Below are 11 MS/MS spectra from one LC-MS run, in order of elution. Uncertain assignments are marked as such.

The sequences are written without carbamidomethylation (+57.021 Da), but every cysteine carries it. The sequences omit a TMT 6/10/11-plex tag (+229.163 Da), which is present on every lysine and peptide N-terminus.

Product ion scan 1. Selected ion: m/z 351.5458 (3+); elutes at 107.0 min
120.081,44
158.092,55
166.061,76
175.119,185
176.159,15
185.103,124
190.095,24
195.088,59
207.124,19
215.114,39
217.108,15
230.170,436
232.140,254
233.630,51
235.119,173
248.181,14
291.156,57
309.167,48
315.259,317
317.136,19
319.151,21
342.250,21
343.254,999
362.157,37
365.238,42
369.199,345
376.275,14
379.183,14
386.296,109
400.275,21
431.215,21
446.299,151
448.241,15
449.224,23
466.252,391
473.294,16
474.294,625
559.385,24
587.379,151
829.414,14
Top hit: LMLPHGR
Match probability: 99%
Share of listed intensity explained: 87%; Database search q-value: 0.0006; Precursor neutral mass: 1051.616 Da; Order not fixed by the main ion series: none
Annotation:
158.092: y1-17
175.119: y1
185.103: y3^2
195.088: int(HG)
207.124: int(PH-28)
215.114: y2-17
230.170: intact tag
232.140: y2
233.630: y4^2
235.119: int(PH)
315.259: a1
343.254: b1
369.199: y3
446.299: a2
448.241: y4-18
449.224: y4-17
466.252: y4
474.294: b2
559.385: a3
587.379: b3

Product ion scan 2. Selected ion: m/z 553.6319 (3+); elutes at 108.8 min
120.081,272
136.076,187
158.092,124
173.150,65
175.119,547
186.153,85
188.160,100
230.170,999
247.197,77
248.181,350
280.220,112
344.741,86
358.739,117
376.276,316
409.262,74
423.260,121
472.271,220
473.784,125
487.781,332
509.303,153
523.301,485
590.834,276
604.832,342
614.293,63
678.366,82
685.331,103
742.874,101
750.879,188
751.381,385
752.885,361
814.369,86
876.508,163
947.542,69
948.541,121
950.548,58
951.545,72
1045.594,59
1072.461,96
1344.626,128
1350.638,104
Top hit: KEEEAYFER
Match probability: 99%
Share of listed intensity explained: 51%; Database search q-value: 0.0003; Precursor neutral mass: 1657.874 Da; Order not fixed by the main ion series: none
Annotation:
120.081: imm(F)
136.076: imm(Y)
158.092: y1-17
175.119: y1
230.170: intact tag
358.739: b2^2
423.260: b3^2
487.781: b4^2
523.301: b5^2
604.832: b6^2
614.293: y4
678.366: b7^2
685.331: y5
814.369: y6
1045.594: b5
1072.461: y8

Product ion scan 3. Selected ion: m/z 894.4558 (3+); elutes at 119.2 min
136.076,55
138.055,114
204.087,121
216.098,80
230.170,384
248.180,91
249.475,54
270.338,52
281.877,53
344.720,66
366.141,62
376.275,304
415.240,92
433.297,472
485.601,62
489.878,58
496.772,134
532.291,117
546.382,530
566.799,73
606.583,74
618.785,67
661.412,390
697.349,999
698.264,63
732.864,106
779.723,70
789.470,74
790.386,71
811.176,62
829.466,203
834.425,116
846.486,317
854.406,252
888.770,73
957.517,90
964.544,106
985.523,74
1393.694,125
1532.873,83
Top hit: RDSLGAYASQDANEQGQDLGK
Match probability: 99%
Share of listed intensity explained: 76%; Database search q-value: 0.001; Precursor neutral mass: 2680.346 Da; Order not fixed by the main ion series: R1-A6, S9-D11, N13-E14
Annotation:
136.076: imm(Y)
216.098: int(SQ)
230.170: intact tag
376.275: y1
415.240: b6^2
433.297: y2
496.772: b7^2
532.291: b8^2
546.382: y3
566.799: b9-18^2
661.412: y4
697.349: b11^2
732.864: b12^2
789.470: y5
829.466: b6
846.486: y6
854.406: b14^2
888.770: prec-17^3
957.517: y7-17
1393.694: b11

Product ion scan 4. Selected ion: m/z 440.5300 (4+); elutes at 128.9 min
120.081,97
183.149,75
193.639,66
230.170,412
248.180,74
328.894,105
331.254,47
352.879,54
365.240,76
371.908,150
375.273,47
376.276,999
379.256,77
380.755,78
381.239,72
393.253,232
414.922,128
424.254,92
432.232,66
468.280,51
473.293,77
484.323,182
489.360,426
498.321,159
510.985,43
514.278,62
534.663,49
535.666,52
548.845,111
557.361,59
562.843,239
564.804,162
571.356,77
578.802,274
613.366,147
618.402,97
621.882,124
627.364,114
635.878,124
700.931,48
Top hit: RLFRPIEELK
Match probability: 90%
Share of listed intensity explained: 57%; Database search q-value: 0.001; Precursor neutral mass: 1758.091 Da; Order not fixed by the main ion series: L2-E7
Annotation:
120.081: imm(F)
193.639: b1^2
230.170: intact tag
376.276: y1
381.239: b7^3
393.253: b4-17^2
424.254: b8^3
489.360: y2
498.321: b6-17^2
562.843: b7-17^2
571.356: b7^2
618.402: y3
627.364: b8-17^2
635.878: b8^2

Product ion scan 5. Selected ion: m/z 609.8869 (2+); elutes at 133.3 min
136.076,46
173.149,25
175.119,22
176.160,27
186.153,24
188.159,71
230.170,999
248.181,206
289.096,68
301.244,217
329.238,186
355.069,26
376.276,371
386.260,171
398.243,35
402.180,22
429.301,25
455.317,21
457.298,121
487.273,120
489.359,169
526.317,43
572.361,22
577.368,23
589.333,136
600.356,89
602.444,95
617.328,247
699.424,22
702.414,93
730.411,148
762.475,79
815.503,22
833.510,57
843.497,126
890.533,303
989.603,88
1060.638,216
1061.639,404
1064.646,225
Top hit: VGACILK
Match probability: 99%
Share of listed intensity explained: 68%; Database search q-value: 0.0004; Precursor neutral mass: 1217.759 Da; Order not fixed by the main ion series: none
Annotation:
230.170: intact tag
289.096: int(GAC)
301.244: a1
329.238: b1
376.276: y1
386.260: b2
402.180: int(GACI)
429.301: a3
457.298: b3
489.359: y2
589.333: a4
602.444: y3
617.328: b4
702.414: a5
730.411: b5
762.475: y4
815.503: a6
833.510: y5
843.497: b6
890.533: y6

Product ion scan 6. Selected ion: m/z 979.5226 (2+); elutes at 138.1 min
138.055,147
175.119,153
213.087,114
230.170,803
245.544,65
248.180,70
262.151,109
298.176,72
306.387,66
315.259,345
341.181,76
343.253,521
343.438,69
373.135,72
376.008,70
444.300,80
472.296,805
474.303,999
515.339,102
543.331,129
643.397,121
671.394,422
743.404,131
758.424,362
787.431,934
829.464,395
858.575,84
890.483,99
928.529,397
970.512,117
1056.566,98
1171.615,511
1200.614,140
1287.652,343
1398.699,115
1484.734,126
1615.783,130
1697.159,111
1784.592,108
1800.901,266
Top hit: LEAQSAVQDTPDIVSR
Match probability: 99%
Share of listed intensity explained: 83%; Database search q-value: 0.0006; Precursor neutral mass: 1957.031 Da; Order not fixed by the main ion series: Q8-D9, T10-D12, I13-V14
Annotation:
175.119: y1
213.087: int(PD)
230.170: intact tag
262.151: y2
315.259: a1
343.253: b1
444.300: a2
472.296: b2
474.303: y4
515.339: a3
543.331: b3
643.397: a4
671.394: b4
758.424: b5
787.431: y7
829.464: b6
928.529: b7
970.512: prec-18^2
1171.615: b9
1200.614: y11
1287.652: y12
1484.734: b12
1615.783: y15

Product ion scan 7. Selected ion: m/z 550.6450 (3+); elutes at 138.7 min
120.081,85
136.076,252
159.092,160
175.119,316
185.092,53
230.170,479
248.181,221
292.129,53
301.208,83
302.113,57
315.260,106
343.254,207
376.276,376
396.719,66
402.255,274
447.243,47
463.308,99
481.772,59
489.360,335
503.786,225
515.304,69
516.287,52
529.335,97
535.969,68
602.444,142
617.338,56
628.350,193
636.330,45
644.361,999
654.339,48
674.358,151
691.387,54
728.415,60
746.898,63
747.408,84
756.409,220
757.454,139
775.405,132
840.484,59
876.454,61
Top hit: LWDLTTGTTTRR
Match probability: 99%
Share of listed intensity explained: 54%; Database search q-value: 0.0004; Precursor neutral mass: 1648.913 Da; Order not fixed by the main ion series: G7-R11
Annotation:
159.092: imm(W)
175.119: y1
230.170: intact tag
302.113: int(WD)
315.260: a1
343.254: b1
396.719: y7^2
447.243: y8^2
503.786: y9^2
515.304: y4-18
516.287: y4-17
529.335: b2
617.338: y5-17
644.361: b3
654.339: y11^2
674.358: y6-17
691.387: y6
775.405: y7-17
840.484: b5-18
876.454: y8-17

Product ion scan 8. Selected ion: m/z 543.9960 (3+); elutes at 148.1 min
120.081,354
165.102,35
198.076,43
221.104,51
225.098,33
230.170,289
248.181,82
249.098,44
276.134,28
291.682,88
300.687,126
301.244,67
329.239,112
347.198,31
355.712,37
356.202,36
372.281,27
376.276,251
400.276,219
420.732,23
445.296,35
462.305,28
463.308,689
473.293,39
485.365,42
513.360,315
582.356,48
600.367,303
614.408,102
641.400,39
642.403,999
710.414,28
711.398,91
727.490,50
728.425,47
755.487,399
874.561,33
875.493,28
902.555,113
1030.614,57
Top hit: VALEIFQHSK
Match probability: 99%
Share of listed intensity explained: 92%; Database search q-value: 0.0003; Precursor neutral mass: 1628.966 Da; Order not fixed by the main ion series: none
Annotation:
120.081: imm(F)
225.098: int(HS)
230.170: intact tag
276.134: int(FQ)
291.682: y3-18^2
300.687: y3^2
301.244: a1
329.239: b1
355.712: y4-18^2
356.202: y4-17^2
372.281: a2
376.276: y1
400.276: b2
445.296: y2-18
463.308: y2
485.365: a3
513.360: b3
582.356: y3-18
600.367: y3
614.408: a4
642.403: b4
710.414: y4-18
711.398: y4-17
727.490: a5
728.425: y4
755.487: b5
874.561: a6
875.493: y5
902.555: b6
1030.614: b7

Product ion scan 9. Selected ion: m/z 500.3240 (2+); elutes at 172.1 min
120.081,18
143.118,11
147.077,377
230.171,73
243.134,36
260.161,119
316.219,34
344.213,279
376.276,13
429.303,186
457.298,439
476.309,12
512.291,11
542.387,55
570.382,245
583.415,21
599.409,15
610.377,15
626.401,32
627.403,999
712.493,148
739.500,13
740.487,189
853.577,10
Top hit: NLIGILQ
Match probability: 80%
Runners-up: NILGLLQ, probability 15%
Precursor neutral mass: 998.633 Da
Annotation (top candidate):
147.077: y1
230.171: intact tag
243.134: y2-17
260.161: y2
316.219: a1
344.213: b1
429.303: a2
457.298: b2
542.387: a3
570.382: b3
599.409: a4
610.377: b4-17
627.403: b4
712.493: a5
740.487: b5
853.577: b6

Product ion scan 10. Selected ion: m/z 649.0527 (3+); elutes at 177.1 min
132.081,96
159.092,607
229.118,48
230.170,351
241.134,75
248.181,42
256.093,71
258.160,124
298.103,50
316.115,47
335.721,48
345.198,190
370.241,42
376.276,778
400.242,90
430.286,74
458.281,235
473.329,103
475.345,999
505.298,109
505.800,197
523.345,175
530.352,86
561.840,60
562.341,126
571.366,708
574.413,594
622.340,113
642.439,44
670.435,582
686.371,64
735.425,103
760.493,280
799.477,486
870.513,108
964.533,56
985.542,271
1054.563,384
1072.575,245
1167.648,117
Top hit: DILVEADSLWVVK
Match probability: 99%
Share of listed intensity explained: 80%; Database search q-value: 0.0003; Precursor neutral mass: 1944.136 Da; Order not fixed by the main ion series: none
Annotation:
159.092: imm(W)
229.118: int(VE)
230.170: intact tag
298.103: int(EAD-18)
316.115: int(EAD)
345.198: b1
376.276: y1
430.286: a2
458.281: b2
475.345: y2
571.366: b3
574.413: y3
642.439: a4
670.435: b4
760.493: y4
799.477: b5
870.513: b6
985.542: b7
1054.563: b8-18
1072.575: b8
1167.648: b9-18

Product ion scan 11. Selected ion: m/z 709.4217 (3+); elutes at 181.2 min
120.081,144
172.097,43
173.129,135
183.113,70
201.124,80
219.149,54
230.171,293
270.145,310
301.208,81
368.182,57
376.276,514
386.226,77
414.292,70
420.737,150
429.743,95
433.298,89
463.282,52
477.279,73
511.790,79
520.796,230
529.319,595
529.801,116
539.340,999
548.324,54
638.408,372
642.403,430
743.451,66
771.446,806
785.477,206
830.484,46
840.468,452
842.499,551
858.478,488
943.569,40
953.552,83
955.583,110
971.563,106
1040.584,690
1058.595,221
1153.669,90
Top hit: ALDLESLSLLGFVYK
Match probability: 99%
Share of listed intensity explained: 84%; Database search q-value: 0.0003; Precursor neutral mass: 2125.243 Da; Order not fixed by the main ion series: none
Annotation:
120.081: imm(F)
173.129: int(SL-28)
183.113: int(SL-18)
201.124: int(SL)
230.171: intact tag
301.208: b1
376.276: y1
414.292: b2
529.319: b3
539.340: y2
638.408: y3
642.403: b4
743.451: a5
771.446: b5
785.477: y4
830.484: a6
840.468: b6-18
842.499: y5
858.478: b6
943.569: a7
953.552: b7-18
955.583: y6
971.563: b7
1040.584: b8-18
1058.595: b8
1153.669: b9-18

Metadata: Source organism: Homo sapiens. Digestion of the proteins employed trypsin. These are HCD spectra acquired on Q Exactive.